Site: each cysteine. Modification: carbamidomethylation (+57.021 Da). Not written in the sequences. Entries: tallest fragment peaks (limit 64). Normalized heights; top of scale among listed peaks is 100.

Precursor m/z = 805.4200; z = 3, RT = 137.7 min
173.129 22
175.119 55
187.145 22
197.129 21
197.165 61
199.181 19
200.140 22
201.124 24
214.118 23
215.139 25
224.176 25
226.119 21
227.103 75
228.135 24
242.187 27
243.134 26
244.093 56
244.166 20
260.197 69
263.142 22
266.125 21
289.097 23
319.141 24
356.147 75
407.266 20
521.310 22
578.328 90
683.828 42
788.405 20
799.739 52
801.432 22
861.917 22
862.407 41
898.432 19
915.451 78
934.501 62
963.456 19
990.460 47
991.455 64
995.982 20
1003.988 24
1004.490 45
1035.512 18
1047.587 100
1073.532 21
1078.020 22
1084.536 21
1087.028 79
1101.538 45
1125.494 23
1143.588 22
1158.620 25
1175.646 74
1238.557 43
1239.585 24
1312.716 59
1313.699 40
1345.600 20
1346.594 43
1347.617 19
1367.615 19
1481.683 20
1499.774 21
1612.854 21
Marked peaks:
260.20	y2+ +IK
407.27	y3+ +F
521.31	y4+ +N
578.33	y5+ +G
934.50	y8+ +ENI
1047.59	y9+ +L
1175.65	y10+ +Q
1312.72	y11+ +H
242.19	b2+ +KI
915.45	b8+
1101.54	b9+ +W
683.83	b11++ +HQ
861.92	b14++ +LEN
1003.99	b17++ +IGN
1158.62	y10-NH3+
1078.02	y18-NH3++
224.18	b2-H2O+
898.43	b8-NH3+
1073.53	a9+
319.14	internal-GNF
1004.49	b17++ 13C
Assignment: KINESTQNWHQLENIGNFIK with an M+1 precursor 0.90
Mods: none
Molecular formula: C107H165N31O33
Theoretical neutral mass: 2412.2186 Da
Explained intensity: 40%
Bonds covered: 11 of 19
Order not shown by the fragments: K1-I2, N3-N8, E13-N14, I19-K20

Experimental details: This one is from Homo sapiens. Sample conditions: material: colon mucosa biopsy (sigmoid); clinical group: ulcerative colitis (non-inflamed tissue); method: nanoLC C18, Q Exactive Plus, positive DDA, label-free. Enzymatic digestion was performed using trypsin. Dissociation method: HCD.